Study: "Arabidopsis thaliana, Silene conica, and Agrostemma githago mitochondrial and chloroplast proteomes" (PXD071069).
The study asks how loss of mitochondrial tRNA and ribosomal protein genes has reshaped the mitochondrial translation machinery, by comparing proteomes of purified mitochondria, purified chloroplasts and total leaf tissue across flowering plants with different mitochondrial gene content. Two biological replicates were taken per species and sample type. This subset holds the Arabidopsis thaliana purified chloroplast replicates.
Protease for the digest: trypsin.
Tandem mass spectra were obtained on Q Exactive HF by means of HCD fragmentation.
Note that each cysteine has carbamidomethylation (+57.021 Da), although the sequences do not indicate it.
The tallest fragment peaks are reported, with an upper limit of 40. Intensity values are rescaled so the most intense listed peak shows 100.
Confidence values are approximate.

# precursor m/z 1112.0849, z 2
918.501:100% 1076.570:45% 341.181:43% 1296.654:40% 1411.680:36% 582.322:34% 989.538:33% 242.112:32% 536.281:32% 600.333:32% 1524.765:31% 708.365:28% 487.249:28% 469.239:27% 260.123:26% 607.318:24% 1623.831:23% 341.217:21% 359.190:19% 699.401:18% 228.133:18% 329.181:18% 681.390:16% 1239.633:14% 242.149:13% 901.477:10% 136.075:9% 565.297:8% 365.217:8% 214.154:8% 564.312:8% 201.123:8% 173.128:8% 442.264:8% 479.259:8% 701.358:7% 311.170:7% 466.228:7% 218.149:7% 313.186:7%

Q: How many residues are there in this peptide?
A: The peptide has 22 residues.

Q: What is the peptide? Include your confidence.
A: SATVQIVIDGYSAPLTAGNFAK
ID confidence: 0.99

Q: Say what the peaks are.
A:
218.149	y2
365.217	y3
479.259	y4
536.281	y5
607.318	y6
708.365	y7
918.501	y9
989.538	y10
1076.570	y11
1239.633	y12
1296.654	y13
1411.680	y14
1524.765	y15
1623.831	y16
260.123	b3
359.190	b4
487.249	b5
600.333	b6
699.401	b7
201.123	y2-NH3
901.477	y9-NH3
242.112	b3-H2O
341.181	b4-H2O
469.239	b5-H2O
582.322	b6-H2O
681.390	b7-H2O
214.154	int. QI-CO
228.133	int. VQ
242.149	int. QI
311.170	int. TVQ-H2O
329.181	int. TVQ
341.217	int. VQI
442.264	int. TVQI
136.075	Imm-Y

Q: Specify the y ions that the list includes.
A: y2, y3, y4, y5, y6, y7, y9, y10, y11, y12, y13, y14, y15 and y16.